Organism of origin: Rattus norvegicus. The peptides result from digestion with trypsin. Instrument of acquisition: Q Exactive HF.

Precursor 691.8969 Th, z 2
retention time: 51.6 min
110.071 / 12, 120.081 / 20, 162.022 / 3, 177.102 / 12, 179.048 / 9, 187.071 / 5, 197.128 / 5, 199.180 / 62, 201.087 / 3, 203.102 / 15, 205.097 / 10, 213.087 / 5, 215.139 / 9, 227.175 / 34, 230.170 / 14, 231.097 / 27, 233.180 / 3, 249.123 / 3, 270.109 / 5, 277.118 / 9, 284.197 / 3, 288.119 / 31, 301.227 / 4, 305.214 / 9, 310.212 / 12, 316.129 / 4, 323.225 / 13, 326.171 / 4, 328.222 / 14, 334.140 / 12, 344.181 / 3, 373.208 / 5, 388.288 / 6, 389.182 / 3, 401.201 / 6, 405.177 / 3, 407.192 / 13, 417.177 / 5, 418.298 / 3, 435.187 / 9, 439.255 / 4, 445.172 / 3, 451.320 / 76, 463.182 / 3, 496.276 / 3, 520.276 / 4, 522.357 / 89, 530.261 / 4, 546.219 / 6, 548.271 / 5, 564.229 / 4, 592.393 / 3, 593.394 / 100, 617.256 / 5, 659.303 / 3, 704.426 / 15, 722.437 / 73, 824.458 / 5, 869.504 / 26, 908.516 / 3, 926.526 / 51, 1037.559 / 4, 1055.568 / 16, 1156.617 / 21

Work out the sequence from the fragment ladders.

Since the precursor at m/z 691.8969 has charge 2+, its neutral mass is 1381.779 Da.

y ladder from the C-terminus, baseline water + proton = 19.018:
y1 451.320: +432.302 = K(+304.21)
y2 522.357: +71.037 = A
y3 593.394: +71.037 = A
y4 722.437: +129.043 = E
y5 869.504: +147.067 = F
y6 926.526: +57.022 = G
y7 1055.568: +129.042 = E
y8 1156.617: +101.049 = T
From: last y ion; to: whole peptide (MH+); difference: 226.17 = tentatively L/I + L/I

b series, reading in from the N-terminus, initial value a proton (1.007):
b2 227.175: +226.168 = tentatively L/I + L/I
b3 328.222: +101.047 = T

The steps fix (226.168 Da)TEGFEAAK(tmtpro), where a mass stands for residues that they leave open.

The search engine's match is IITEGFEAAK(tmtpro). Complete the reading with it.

226.168 Da is II, whose residues add up to 226.168.
The peptide's calculated mass is 1381.778 Da.

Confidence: 99%
Ion assignments:
imm(F)	120.08
internal GF-CO	177.10
internal EG	187.07
internal IT-H2O	197.13
a2	199.18
internal EA	201.09
internal TE-CO	203.10
internal GF	205.10
internal TE-H2O	213.09
internal IT	215.14
b2	227.18
internal TE	231.10
internal FE-CO	249.12
internal TEG-H2O	270.11
internal FE	277.12
internal TEG	288.12
whole tag	305.21
b3-H2O	310.21
internal EGF-H2O	316.13
internal ITE-H2O	326.17
b3	328.22
internal EGF	334.14
internal ITE	344.18
internal ITEG	401.20
internal GFEA	405.18
internal TEGF	435.19
b4-H2O	439.26
y1	451.32
internal EGFE	463.18
b5-H2O	496.28
y2	522.36
y3	593.39
y4-H2O	704.43
y4	722.44
y5	869.50
y6-H2O	908.52
y6	926.53
y7-H2O	1037.56
y7	1055.57
y8	1156.62